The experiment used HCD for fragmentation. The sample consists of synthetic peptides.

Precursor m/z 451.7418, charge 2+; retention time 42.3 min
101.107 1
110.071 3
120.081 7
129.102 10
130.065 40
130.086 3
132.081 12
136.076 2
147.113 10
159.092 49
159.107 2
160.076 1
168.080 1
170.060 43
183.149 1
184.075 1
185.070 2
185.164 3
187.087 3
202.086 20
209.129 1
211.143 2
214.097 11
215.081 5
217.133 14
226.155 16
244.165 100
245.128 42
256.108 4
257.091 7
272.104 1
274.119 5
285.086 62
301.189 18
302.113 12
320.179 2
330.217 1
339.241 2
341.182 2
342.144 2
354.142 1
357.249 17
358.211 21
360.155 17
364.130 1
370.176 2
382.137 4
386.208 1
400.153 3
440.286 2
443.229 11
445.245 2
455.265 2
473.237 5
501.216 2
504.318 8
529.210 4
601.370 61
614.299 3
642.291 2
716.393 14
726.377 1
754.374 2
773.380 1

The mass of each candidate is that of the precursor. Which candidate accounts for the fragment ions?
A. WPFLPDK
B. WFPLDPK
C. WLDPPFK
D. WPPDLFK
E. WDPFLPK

WDPFLPK, option E.

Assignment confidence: confident
Matched peaks:
imm. K	101.107
imm. F	120.081
y1-18	129.102
y1-17	130.086
y1	147.113
imm. W	159.092
internal-LP-28	183.149
internal-LP	211.143
internal-PF-28	217.133
y2-18	226.155
y2	244.165
internal-PF	245.128
a2	274.119
y5^2	301.189
b2	302.113
y3-18	339.241
y3	357.249
internal-PFL	358.211
internal-DPF	360.155
prec-17^2	443.229
internal-PFLP	455.265
internal-DPFL	473.237
y4	504.318
y5	601.370
y6	716.393